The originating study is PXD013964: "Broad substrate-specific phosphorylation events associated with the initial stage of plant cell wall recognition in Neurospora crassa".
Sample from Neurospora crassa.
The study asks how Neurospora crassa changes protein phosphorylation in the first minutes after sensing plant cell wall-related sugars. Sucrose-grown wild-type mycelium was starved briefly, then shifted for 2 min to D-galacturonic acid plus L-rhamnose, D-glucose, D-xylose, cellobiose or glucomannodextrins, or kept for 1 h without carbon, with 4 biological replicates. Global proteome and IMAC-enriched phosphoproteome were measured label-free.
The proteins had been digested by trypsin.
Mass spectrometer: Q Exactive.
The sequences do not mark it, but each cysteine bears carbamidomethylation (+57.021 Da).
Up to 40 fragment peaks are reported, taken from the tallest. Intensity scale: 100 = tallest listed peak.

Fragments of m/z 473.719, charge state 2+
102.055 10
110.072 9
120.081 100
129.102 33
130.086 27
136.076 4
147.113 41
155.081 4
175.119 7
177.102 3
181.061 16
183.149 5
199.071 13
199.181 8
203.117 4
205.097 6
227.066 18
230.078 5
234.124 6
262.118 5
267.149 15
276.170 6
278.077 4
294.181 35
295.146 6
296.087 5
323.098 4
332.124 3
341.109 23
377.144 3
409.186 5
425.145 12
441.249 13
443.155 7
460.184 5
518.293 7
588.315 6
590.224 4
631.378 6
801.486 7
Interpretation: EDNFFFK
Probability: 98%
Modified residues: none
Species: Neurospora crassa
Ions assigned: 102.055 a1 | 120.081 imm F | 129.102 y1-18 | 130.086 y1-17 | 147.113 y1 | 227.066 b2-18 | 230.078 int DN | 234.124 int NF-28 | 262.118 int NF | 267.149 int FF-28 | 276.170 y2-18 | 294.181 y2 | 295.146 int FF | 341.109 b3-18 | 377.144 int DNF | 409.186 int NFF | 441.249 y3 | 588.315 y4